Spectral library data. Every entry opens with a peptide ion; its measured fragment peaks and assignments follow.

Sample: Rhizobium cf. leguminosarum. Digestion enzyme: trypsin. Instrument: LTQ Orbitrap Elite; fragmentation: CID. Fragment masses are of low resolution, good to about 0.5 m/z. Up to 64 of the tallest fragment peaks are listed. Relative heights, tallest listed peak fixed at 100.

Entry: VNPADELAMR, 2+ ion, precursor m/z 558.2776
(451.59 100) "y8^2+"
(531.60 89)
(902.34 68) "y8"
(452.03 42)
(903.36 20) "y8 iso1"
(527.10 19)
(880.35 16)
(213.90 15) "b2"
(548.63 15)
(573.58 14)
(539.69 13)
(549.04 11) "precursor-H2O^2+"
(548.10 10)
(549.60 9)
(546.27 8)
(540.17 8)
(640.87 7)
(641.12 7)
(508.62 5)
(734.21 5) "y6"
(539.19 5)
(630.17 5)
(625.25 5)
(641.51 5)
(530.19 4)
(236.91 4)
(541.10 4)
(497.09 4) "b5"
(518.02 4)
(687.60 4)
(619.14 4) "y5"
(377.01 4) "y3"
(490.08 4) "y4"
(516.15 3)
(272.06 3)
(320.01 3)
(614.24 3)
(196.91 3) "b2-NH3"
(525.52 3)
(904.43 3)
(676.46 3)
(803.22 3)
(694.23 3)
(517.02 3)
(809.27 3)
(517.62 3)
(493.18 3)
(305.93 3) "y2"
(805.35 3) "y7"
(526.02 3)
(723.25 3)
(810.30 3)
(458.16 3)
(623.21 3)
(283.84 3)
(901.34 3)
(882.42 3)
(620.19 3)
(613.14 3)
(941.21 3) "b9"
(564.14 3)
(365.07 3) "b4-NH3"
(626.11 2)
(881.59 2)
Probability: 0.99

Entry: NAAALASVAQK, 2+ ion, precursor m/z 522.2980
(469.52 100)
(603.17 35) "y6"
(716.22 30) "y7"
(787.27 21) "y8"
(872.36 21)
(730.18 19)
(532.16 17) "y5"
(858.36 15) "y9"
(441.08 14) "b5"
(513.02 13) "precursor-H2O^2+"
(602.18 13)
(327.87 12) "b4"
(256.87 12) "b3"
(513.66 12)
(505.10 11)
(512.33 11)
(873.30 9)
(788.34 9) "y8 iso1"
(801.23 9)
(731.20 9)
(185.75 8)
(418.01 8)
(424.01 8) "b5-NH3"
(717.33 8) "y7 iso1"
(696.21 8)
(174.81 7)
(346.00 7) "y3"
(897.26 7) "b10"
(604.07 6) "y6 iso1"
(170.81 6)
(445.08 6) "y4"
(504.09 6)
(495.00 5) "b6-NH3"
(270.97 5)
(506.04 5)
(531.09 5)
(241.83 5)
(436.45 5)
(859.24 5) "y9 iso1"
(346.93 4)
(680.17 4) "b8-H2O"
(414.60 4)
(698.20 4) "b8"
(615.43 4)
(896.22 4)
(625.19 4)
(347.94 4)
(234.85 4)
(504.53 4)
(766.20 4)
(802.23 3)
(767.22 3)
(599.19 3) "b7"
(486.82 3)
(418.99 3)
(490.55 3)
(228.85 3)
(486.08 3)
(582.18 3) "b7-NH3"
(460.53 3)
(441.94 3) "b5 iso1"
(312.93 3)
(395.95 3)
(407.97 3)
Probability: 0.90

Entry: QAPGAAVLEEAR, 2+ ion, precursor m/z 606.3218
(597.26 100) "precursor-H2O^2+"
(506.83 68) "y10^2+"
(597.67 52)
(1012.53 18) "y10"
(1013.54 11) "y10 iso1"
(617.25 10) "y5"
(787.36 9) "y7"
(716.33 7) "y6"
(596.74 7)
(479.05 5) "b6-NH3"
(504.17 5) "y4"
(408.14 5) "b5-NH3"
(578.18 5) "b7-NH3"
(684.35 4)
(518.54 3)
(717.43 2) "y6 iso1"
(691.33 2) "b8-NH3"
(618.09 2) "y5 iso1"
(1036.47 2)
(788.43 2) "y7 iso1"
(199.87 2)
(375.07 2)
(579.02 2) "b7-NH3 iso1"
(246.00 2)
(708.34 2) "b8"
(337.01 2)
(904.47 2)
(588.19 2)
(505.11 2) "y4 iso1"
(588.57 1)
(550.20 1)
(905.47 1)
(1064.45 1)
(181.93 1)
(519.37 1)
(548.35 1)
(297.01 1)
(1037.58 1)
(480.17 1) "b6-NH3 iso1"
(548.65 1)
(551.17 1)
(542.16 1)
(815.85 1)
(598.88 1)
(589.10 1)
(530.10 1)
Probability: 0.99